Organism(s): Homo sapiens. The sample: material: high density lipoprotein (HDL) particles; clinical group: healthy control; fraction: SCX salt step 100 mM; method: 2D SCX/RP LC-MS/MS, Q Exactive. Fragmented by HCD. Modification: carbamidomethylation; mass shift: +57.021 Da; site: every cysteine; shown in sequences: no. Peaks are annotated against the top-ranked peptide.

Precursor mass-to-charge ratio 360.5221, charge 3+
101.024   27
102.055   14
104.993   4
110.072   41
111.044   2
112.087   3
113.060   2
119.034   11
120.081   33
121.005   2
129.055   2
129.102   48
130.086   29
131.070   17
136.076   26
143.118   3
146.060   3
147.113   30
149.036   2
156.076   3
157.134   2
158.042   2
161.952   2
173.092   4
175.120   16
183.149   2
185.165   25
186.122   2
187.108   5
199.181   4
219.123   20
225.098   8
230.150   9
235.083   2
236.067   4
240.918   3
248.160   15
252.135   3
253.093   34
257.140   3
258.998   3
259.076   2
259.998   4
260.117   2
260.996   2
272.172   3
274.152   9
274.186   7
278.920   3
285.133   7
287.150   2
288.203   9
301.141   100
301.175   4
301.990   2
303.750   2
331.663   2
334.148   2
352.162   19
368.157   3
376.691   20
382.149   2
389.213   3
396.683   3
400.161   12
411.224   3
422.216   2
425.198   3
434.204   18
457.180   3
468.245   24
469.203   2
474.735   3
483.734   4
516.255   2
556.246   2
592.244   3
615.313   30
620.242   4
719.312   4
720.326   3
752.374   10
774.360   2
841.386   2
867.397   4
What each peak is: y1 147.113; y2 248.160; y3 411.224; y4 468.245; y5 615.313; y6 752.374; y6(2+) 376.691; y7 867.397; y7(2+) 434.204; y8(2+) 483.734; y1-18 129.102; y1-17 130.086; y2-18 230.150; y7-18(2+) 425.198; y8-18(2+) 474.735; a2 185.165; internal VDH 352.162; internal FGY 368.157; internal DHF 400.161; internal DHFG 457.180; H immonium 110.072; F immonium 120.081; Y immonium 136.076
Proposed sequence: LVDHFGYTK (confidence 0.99)
Mods: none; Chemical formula: C51H74N12O14; Theoretical neutral mass: 1078.5447 Da; Error: -0.3 ppm; From protein: Apolipoprotein B-100 (APOB, P04114); Residues: 734-742; Neutral mass: 1078.544 Da; Order not shown by the fragments: none